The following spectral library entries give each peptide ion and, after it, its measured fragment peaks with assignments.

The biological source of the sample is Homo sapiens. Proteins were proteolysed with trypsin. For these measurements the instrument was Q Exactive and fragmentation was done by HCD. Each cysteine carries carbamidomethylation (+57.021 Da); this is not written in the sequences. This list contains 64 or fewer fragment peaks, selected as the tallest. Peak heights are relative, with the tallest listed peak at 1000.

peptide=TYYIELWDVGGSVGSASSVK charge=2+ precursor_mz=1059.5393
1. (1684.762,154)
2. (1577.771,364) <y16>
3. (1484.694,151)
4. (1449.704,203)
5. (1448.729,416) <y15>
6. (1355.662,172)
7. (1346.717,141)
8. (1335.664,796) <y14>
9. (1219.615,164)
10. (1206.527,225)
11. (1191.600,212)
12. (1150.560,256)
13. (1149.594,738) <y13>
14. (1093.559,255)
15. (1078.490,189)
16. (1042.481,117)
17. (1034.547,407) <y12>
18. (1017.520,168) <y12-17>
19. (985.526,141)
20. (984.823,287)
21. (984.465,157)
22. (935.488,1000) <y11>
23. (913.455,104)
24. (878.456,231) <y10>
25. (850.455,108)
26. (849.466,301)
27. (848.449,237)
28. (783.399,99) <b6>
29. (765.385,120) <b6-18>
30. (763.374,116)
31. (734.411,96) <y8>
32. (670.318,197) <b5>
33. (663.339,79)
34. (652.310,180) <b5-18>
35. (635.342,308) <y7>
36. (624.309,76)
37. (617.288,82)
38. (569.272,76)
39. (541.278,172) <b4>
40. (513.280,81)
41. (508.281,94)
42. (492.254,119)
43. (491.268,190)
44. (489.240,118)
45. (470.249,74)
46. (452.249,69)
47. (429.215,70) <int(ELW)>
48. (428.185,482) <b3>
49. (420.248,122) <y4>
50. (406.203,160) <int(YIE)>
51. (344.182,92)
52. (334.182,222)
53. (326.175,69)
54. (300.991,88)
55. (300.925,68)
56. (294.191,74)
57. (265.121,382) <b2>
58. (249.164,87)
59. (243.139,126)
60. (237.127,158) <a2>
61. (226.120,78)
62. (169.099,65)
63. (159.093,124) <immonium W>
64. (147.115,126) <y1>
Match confidence: near certain, 99%

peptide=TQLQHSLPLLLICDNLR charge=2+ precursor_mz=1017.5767
1. (1563.834,265)
2. (1551.798,286)
3. (1474.737,190)
4. (1427.803,287)
5. (1426.837,509) <y12>
6. (1381.730,286)
7. (1350.687,355)
8. (1340.735,172)
9. (1339.766,243) <y11>
10. (1323.667,229)
11. (1295.660,208)
12. (1294.706,174)
13. (1237.605,335)
14. (1227.687,594) <b11-17>
15. (1226.703,1000) <y10>
16. (1090.530,184)
17. (1050.642,231)
18. (1049.621,459)
19. (1009.025,271)
20. (1008.554,164) <precursor-18(2+)>
21. (1000.516,243)
22. (991.501,252)
23. (986.477,207)
24. (985.495,255)
25. (968.481,225)
26. (964.462,153)
27. (903.464,272) <y7>
28. (808.418,343) <b7>
29. (807.390,394)
30. (797.442,128)
31. (790.407,322) <b7-18>
32. (782.435,201) <y13(2+)>
33. (711.440,597)
34. (697.344,126)
35. (695.351,247) <b6>
36. (692.368,184)
37. (684.374,177)
38. (677.323,207)
39. (637.340,126)
40. (636.348,166)
41. (635.346,130)
42. (577.305,130)
43. (571.286,109)
44. (519.293,186)
45. (465.242,116)
46. (414.279,761)
47. (399.234,115)
48. (357.170,111)
49. (343.199,132) <b3>
50. (300.975,228)
51. (294.183,120)
52. (288.205,97) <y2>
53. (284.199,117)
54. (283.181,248)
55. (254.153,119)
56. (230.115,199) <b2>
57. (212.106,123) <b2-18>
58. (199.183,117)
59. (175.122,220) <y1>
60. (169.138,104)
61. (161.134,89)
62. (159.094,150)
63. (147.114,99)
Match confidence: near certain, 99%

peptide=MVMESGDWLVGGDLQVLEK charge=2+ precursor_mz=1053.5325
1. (1875.854,87)
2. (1744.844,76) <y16>
3. (1718.874,87)
4. (1617.754,71)
5. (1616.818,253) <y15 M+1>
6. (1615.809,229) <y15>
7. (1528.783,165) <y14>
8. (1488.762,214)
9. (1471.740,135)
10. (1356.737,197) <y12>
11. (1326.703,147)
12. (1325.722,233)
13. (1231.551,69)
14. (1212.636,356)
15. (1171.663,168)
16. (1170.686,402) <y11>
17. (1112.562,168)
18. (1111.595,276)
19. (1057.607,724) <y10>
20. (1049.472,130) <b9>
21. (1044.012,82)
22. (1017.497,83)
23. (959.519,336)
24. (958.531,1000) <y9>
25. (936.363,99) <b8>
26. (918.405,141)
27. (911.495,75)
28. (901.497,191) <y8>
29. (894.479,71)
30. (884.445,143)
31. (780.383,103)
32. (771.367,175)
33. (750.292,95) <b7>
34. (729.455,131) <y6>
35. (683.379,79)
36. (642.332,378)
37. (616.373,73) <y5>
38. (599.332,96) <y5-17>
39. (571.277,73)
40. (570.300,116)
41. (520.178,114)
42. (491.205,130) <b4>
43. (489.284,79)
44. (488.316,132) <y4>
45. (430.248,249)
46. (390.211,182)
47. (389.240,220) <y3>
48. (362.160,103) <b3>
49. (348.128,87) <int(MES)>
50. (329.196,148)
51. (300.981,70)
52. (276.157,89) <y2>
53. (261.166,183)
54. (261.094,185) <int(ME)>
55. (258.150,95) <y2-18>
56. (256.135,90)
57. (233.168,141)
58. (231.119,327) <b2>
59. (229.120,82) <int(DL)>
60. (228.137,73) <int(QV)>
61. (203.125,268) <a2>
62. (201.127,81) <int(DL-28)>
63. (175.119,69)
64. (147.115,90) <y1>
Match confidence: near certain, 99%